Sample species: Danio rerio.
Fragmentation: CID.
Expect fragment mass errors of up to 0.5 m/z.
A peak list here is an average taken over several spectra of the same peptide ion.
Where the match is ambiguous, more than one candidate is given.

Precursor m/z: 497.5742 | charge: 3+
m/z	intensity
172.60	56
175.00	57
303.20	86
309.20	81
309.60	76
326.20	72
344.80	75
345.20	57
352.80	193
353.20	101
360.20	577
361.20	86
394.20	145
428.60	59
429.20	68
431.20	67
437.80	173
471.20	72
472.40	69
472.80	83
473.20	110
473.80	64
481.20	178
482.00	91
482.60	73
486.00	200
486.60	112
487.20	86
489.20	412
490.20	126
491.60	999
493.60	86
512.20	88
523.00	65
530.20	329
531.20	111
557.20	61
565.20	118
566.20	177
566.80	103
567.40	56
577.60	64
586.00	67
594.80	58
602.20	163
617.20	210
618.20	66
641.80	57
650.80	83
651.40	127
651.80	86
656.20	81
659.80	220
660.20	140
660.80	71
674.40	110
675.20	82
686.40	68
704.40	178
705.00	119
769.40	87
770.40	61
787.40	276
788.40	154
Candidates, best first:
1. TAEEVSGLSQEGQR (prob. 99%)
PTMs: none
Chemical formula: C59H99N19O26
Calculated monoisotopic mass: 1489.7009 Da
Intensity explained: 62%
Bonds covered: 9 of 13
Residues the ladder does not order: T1-A2, S6-G7, S9-Q10
Fragment assignments: 175.00 y1, 303.20 y2, 309.20 y5++ or b6++, 352.80 y6++, 360.20 y3, 361.20 y3 M+1, 394.20 b8++, 431.20 b4, 437.80 b9++ or y8++, 471.20 y4-H2O, 481.20 y9++, 489.20 y4, 490.20 y4 M+1, 491.60 prec-H2O+++, 512.20 b5-H2O, 530.20 b5, 531.20 b5 M+1, 557.20 b11-H2O++, 566.20 b11++, 594.80 b12++, 617.20 y5 or b6, 659.80 y12++, 674.40 b7, 704.40 y6, 769.40 b8-H2O, 787.40 b8, 788.40 b8 M+1